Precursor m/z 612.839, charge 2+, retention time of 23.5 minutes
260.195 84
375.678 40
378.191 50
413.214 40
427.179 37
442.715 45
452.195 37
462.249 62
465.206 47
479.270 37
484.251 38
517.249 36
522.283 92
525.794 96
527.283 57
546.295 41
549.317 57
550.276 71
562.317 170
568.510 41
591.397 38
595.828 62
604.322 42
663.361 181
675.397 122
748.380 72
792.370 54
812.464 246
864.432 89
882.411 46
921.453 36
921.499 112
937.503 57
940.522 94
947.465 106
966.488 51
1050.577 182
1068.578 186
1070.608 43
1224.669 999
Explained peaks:
260.20,y(2)
562.32,y(5)
675.40,y(6)
812.46,y(7)
940.52,y(8)
1068.58,y(9)
413.21,b(4)
550.28,b(5)
663.36,b(6)
864.43,b(8)
462.25,y(8)-17^2+
1050.58,y(9)-18
525.79,y(9)-18^2+
947.47,b(9)-18
604.32,precursor-17^2+
1224.67,precursor
Sequence: GVQQHLSNTLK [high]
Modified residues: none; Monoisotopic mass: 1223.6622 Da; Intensity explained: 69%; Backbone bonds with an ion: 7 of 10; Protein's organism: Mus musculus; Measured neutral mass: 1223.663 Da; Peptide ends: one end was not made by the enzyme

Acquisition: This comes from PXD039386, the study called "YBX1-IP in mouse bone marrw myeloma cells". Material from Mus musculus was analysed. Experimental condition: material: bone marrow myeloma cells; treatment: immunoprecipitation with anti-YBX1 antibody; extract: YBX1 immunoprecipitate, in-gel trypsin digest. Proteins were digested with trypsin. Acquired on Q Exactive HF with CID.